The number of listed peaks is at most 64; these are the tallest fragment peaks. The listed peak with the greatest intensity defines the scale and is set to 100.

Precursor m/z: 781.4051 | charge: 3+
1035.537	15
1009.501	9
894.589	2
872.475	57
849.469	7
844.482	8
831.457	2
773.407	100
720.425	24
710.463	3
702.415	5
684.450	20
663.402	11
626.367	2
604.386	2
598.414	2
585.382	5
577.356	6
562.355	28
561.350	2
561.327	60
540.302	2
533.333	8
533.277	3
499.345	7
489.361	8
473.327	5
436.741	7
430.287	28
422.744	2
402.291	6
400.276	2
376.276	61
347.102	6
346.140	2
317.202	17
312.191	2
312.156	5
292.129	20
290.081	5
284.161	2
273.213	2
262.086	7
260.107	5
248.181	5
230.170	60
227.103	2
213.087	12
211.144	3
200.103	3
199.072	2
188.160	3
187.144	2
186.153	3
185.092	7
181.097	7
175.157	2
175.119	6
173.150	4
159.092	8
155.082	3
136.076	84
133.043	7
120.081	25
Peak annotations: y1 +K(tmt) = 376.276, y2 +W = 562.355, y3 +T = 663.402, y4 +G = 720.425, y5 +E = 849.469, y6 +C(cam) = 1009.501, b1 +(tmt)-S = 317.202, b2 +L = 430.287, b3 +M = 561.327, b5 +PD = 773.407, b6 +V = 872.475, b7 +Y = 1035.537, y4-H2O = 702.415, y5-H2O = 831.457, a2 = 402.291, a3 = 533.333, a6 = 844.482, internal PD-CO = 185.092, internal QA = 200.103, internal PD = 213.087, internal VC(cam) = 260.107, internal C(cam)E-CO = 262.086, internal C(cam)E = 290.081, internal YQ = 292.129, internal PDV = 312.156, internal C(cam)EG = 347.102, immonium C(cam) = 133.043, immonium Y = 136.076, immonium W = 159.092, cleaved tag = 230.170
Possible identities:
#1 (tmt)-SLMPDVYQAVC(cam)EGTWK(tmt) (0.99)
Chemical formula: C99[13C]8H166N22[15N]2O30S2
Calculated mass: 2341.1852 Da
Precursor error: +3.5 ppm
Bond coverage: 12 of 15
Organism: Mus musculus

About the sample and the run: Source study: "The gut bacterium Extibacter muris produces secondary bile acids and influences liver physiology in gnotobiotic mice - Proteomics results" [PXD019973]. The sample is from Mus musculus. Recorded for this sample: material: liver. Digestion: trypsin. The mass spectrometer was Q Exactive HF.